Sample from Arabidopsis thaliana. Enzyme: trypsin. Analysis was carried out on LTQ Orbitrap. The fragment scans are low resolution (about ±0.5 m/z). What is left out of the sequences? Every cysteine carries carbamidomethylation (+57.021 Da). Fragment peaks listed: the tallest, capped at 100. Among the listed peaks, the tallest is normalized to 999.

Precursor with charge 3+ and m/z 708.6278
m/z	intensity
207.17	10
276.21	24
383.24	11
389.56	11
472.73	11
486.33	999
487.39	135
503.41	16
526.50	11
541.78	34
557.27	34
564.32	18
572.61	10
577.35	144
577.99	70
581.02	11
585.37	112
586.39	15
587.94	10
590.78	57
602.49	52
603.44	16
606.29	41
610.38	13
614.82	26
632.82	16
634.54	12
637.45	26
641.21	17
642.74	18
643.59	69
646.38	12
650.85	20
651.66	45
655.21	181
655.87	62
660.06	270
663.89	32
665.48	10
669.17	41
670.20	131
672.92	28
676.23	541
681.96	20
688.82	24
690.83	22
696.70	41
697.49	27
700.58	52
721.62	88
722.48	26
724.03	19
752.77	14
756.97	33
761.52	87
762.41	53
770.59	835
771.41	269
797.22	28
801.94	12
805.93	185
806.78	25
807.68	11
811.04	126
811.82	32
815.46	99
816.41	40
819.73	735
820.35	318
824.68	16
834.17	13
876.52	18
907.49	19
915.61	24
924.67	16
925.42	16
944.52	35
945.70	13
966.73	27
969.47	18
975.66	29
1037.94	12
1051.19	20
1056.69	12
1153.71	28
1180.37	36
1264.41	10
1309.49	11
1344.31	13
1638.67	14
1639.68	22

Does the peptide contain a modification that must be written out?
Yes, the peptide bears phosphorylation on S6 and phosphorylation on S7.

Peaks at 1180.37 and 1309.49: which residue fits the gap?
Gap 129.12: glutamate (E), residue mass 129.04.

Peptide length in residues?
17 residues long.

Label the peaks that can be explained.
486.33 [y4], 585.37 [y5], 815.46 [y7], 944.52 [y8], 602.49 [b5], 1180.37 [b9], 590.78 [b9++], 1309.49 [b10], 655.21 [b10++], 770.59 [b12++], 819.73 [b13++], 541.78 [b9-H3PO4++], 606.29 [b10-H3PO4++], 663.89 [b11-H3PO4++], 721.62 [b12-H3PO4++], 761.52 [b12-H2O++ or y12++], 811.04 [b13-H2O++ or y13++], 676.23 [prec-H3PO4+++], 487.39 [y4 isotope], 586.39 [y5 isotope], 603.44 [b5 isotope], 816.41 [y7 isotope], 945.70 [y8 isotope]

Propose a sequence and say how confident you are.
1. RFAQVS[+79.9663]S[+79.9663]DEEDDVPITR: 99%

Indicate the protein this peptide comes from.
ASI1-immunoprecipitated protein 3 (AIPP3, Q8RXT5), residues 6 to 22; it is shared, with other genes numbering 4.

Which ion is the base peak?
Identity of m/z 486.33: y4 - the last 4 residues (PITR), charge 1+.

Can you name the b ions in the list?
b5, b9, b10, b12 and b13.

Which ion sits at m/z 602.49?
Ion b5 is the peak at m/z 602.49: the first 5 residues (RFAQV), charge 1+.